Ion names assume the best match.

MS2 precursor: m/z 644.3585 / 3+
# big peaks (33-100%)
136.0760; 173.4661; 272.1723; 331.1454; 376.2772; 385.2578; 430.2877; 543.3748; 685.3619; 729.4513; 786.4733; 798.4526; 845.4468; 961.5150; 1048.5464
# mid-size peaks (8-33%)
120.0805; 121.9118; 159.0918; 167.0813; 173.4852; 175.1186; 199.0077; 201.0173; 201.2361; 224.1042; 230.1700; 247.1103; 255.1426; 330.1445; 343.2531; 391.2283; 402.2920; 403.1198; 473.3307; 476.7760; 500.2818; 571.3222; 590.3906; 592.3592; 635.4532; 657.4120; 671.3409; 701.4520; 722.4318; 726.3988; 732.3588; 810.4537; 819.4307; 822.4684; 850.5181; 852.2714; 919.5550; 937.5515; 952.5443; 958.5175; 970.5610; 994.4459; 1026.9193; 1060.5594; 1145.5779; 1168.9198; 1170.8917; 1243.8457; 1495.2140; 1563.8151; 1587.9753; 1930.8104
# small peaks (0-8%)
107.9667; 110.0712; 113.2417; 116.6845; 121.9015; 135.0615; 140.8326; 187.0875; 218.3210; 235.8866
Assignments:
mz,ion
175.12,y1 +R
272.17,y2 +P
385.26,y3 +I
500.28,y4 +D
571.32,y5 +A
685.36,y6 +N
798.45,y7 +L
961.52,y8 +Y
1048.55,y9 +S
430.29,b2 +(tmt)-SI
543.37,b3 +I
729.45,b4 +W
786.47,b5 +G
970.56,b7 +PS
255.14,y2-NH3
952.54,b7-H2O
402.29,a2
701.45,a4
136.08,immonium Y
159.09,immonium W
230.17,whole tag
Top candidate: (tmt)-SIIWGPSYLNADIPR
Confidence in the match: near certain
Calculated monoisotopic mass: 1930.0515 Da; Share of listed intensity explained: 49%; Organism: Chlamydomonas reinhardtii; Measured neutral mass: 1930.054 Da

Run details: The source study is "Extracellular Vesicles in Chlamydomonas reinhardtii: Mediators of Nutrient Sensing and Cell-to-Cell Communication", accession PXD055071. Sample organism: Chlamydomonas reinhardtii. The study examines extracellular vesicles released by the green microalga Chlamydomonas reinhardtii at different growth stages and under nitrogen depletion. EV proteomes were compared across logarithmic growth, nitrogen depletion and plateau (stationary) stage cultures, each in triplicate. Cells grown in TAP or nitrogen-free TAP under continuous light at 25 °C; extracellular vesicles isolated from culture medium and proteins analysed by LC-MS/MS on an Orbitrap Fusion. Experimental condition: material: extracellular vesicles from culture medium. The protein sample was treated with trypsin for digestion. Acquisition: HCD on Orbitrap Fusion.